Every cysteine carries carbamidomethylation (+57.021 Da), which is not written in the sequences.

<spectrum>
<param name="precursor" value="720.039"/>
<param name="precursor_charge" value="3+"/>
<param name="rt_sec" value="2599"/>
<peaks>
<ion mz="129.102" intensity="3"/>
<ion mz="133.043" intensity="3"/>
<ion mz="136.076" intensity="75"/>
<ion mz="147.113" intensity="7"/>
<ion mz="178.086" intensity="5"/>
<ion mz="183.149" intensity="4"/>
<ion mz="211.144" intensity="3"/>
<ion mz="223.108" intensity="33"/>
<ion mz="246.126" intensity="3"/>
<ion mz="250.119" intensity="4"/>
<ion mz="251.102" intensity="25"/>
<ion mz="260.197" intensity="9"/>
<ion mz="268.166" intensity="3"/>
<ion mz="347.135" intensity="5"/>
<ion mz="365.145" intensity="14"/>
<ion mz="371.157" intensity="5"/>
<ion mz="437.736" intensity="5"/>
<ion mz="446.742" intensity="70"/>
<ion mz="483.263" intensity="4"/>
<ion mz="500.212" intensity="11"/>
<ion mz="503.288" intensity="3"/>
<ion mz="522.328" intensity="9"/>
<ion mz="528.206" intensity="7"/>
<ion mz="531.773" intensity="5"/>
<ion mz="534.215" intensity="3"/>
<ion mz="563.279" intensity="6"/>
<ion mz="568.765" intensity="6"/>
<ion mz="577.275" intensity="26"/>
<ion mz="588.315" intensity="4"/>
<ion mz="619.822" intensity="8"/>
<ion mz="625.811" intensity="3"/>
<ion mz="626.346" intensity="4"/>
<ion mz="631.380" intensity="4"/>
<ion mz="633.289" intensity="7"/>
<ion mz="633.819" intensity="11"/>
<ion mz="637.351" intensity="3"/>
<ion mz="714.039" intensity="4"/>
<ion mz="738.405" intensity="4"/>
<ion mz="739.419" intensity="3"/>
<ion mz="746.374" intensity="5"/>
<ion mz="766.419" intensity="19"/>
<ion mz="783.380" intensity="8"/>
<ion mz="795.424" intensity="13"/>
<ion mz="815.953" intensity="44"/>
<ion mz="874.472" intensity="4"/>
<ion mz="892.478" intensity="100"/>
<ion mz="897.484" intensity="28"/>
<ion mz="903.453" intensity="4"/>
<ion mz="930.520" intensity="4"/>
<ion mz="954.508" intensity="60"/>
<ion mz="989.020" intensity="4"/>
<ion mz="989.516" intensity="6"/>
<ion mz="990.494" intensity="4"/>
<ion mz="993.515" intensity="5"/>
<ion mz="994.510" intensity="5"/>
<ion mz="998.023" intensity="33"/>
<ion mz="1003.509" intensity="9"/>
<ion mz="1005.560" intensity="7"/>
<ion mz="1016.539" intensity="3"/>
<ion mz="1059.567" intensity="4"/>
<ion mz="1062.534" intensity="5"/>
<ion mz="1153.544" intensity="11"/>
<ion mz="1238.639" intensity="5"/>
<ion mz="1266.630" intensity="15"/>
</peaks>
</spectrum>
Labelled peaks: 147.113 [y1], 260.197 [y2], 522.328 [y4], 637.351 [y5], 738.405 [y6], 795.424 [y7], 892.478 [y8], 446.742 [y8(2+)], 1005.560 [y9], 503.288 [y9(2+)], 766.419 [y13(2+)], 815.953 [y14(2+)], 897.484 [y15(2+)], 954.508 [y16(2+)], 998.023 [y17(2+)], 251.102 [b2], 365.145 [b3], 528.206 [b4], 783.380 [b6], 993.515 [b8], 1153.544 [b9], 577.275 [b9(2+)], 1266.630 [b10], 633.819 [b10(2+)], 129.102 [y1-H2O], 874.472 [y8-H2O], 437.736 [y8-H2O(2+)], 989.020 [y17-H2O(2+)], 989.516 [y17-NH3(2+)], 347.135 [b3-H2O], 568.765 [b9-NH3(2+)], 223.108 [a2], 500.212 [a4], 1238.639 [a10], 714.039 [parent-H2O(3+)], 183.149 [internal-PI-CO], 211.144 [internal-PI], 268.166 [internal-LPG], 371.157 [internal-PGTD], 633.289 [internal-PGTDYV], 133.043 [immonium C(cam)], 136.076 [immonium Y], 994.510 [b8 13C]
Putative peptide: YSNYVRPICLPGTDYVLK
How sure: 0.99
PTMs: only the fixed ones; Chemical formula: C99H152N24O28S; Backbone bonds with an ion: 15 of 17; Neutral mass: 2157.095 Da; Order not fixed by the main ion series: P7-I8, Y15-V16

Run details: Conditions of this sample: run type: standard. Fragmentation by HCD. The sample consists of synthetic peptides.